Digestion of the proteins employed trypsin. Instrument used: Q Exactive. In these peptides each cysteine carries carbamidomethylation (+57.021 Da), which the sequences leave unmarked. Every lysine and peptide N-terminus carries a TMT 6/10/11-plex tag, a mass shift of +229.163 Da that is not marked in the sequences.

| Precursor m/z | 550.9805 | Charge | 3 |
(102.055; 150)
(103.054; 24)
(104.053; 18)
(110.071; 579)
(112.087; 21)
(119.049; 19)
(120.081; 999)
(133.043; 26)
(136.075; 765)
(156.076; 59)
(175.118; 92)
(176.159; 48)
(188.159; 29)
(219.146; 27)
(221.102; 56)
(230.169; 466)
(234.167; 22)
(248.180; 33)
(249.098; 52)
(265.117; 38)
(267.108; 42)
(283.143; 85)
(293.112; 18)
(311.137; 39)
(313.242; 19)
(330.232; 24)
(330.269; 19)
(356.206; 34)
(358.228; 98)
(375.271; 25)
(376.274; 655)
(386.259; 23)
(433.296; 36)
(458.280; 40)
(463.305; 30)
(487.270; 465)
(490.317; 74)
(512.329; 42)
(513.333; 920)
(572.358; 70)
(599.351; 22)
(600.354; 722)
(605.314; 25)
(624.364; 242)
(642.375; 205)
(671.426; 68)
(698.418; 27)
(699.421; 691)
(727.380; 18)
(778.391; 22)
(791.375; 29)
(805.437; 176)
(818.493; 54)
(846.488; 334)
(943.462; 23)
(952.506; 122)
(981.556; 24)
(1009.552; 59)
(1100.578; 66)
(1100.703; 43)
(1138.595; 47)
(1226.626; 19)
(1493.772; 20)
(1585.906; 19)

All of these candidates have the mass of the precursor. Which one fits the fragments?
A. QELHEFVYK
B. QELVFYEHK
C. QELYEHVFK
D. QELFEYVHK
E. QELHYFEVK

B

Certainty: 99%
Peak labels: [(376.27, "y1"), (513.33, "y2"), (642.38, "y3"), (805.44, "y4"), (952.51, "y5"), (358.23, "b1"), (487.27, "b2"), (600.35, "b3"), (699.42, "b4"), (846.49, "b5"), (1009.55, "b6"), (1138.60, "b7"), (624.36, "y3-H2O"), (330.23, "a1"), (572.36, "a3"), (671.43, "a4"), (818.49, "a5"), (981.56, "a6"), (249.10, "int EH-H2O"), (265.12, "int YE-CO"), (267.11, "int EH"), (283.14, "int FY-CO"), (293.11, "int YE"), (311.14, "int FY"), (102.06, "Imm-E"), (110.07, "Imm-H"), (120.08, "Imm-F"), (136.08, "Imm-Y"), (230.17, "tag ion")]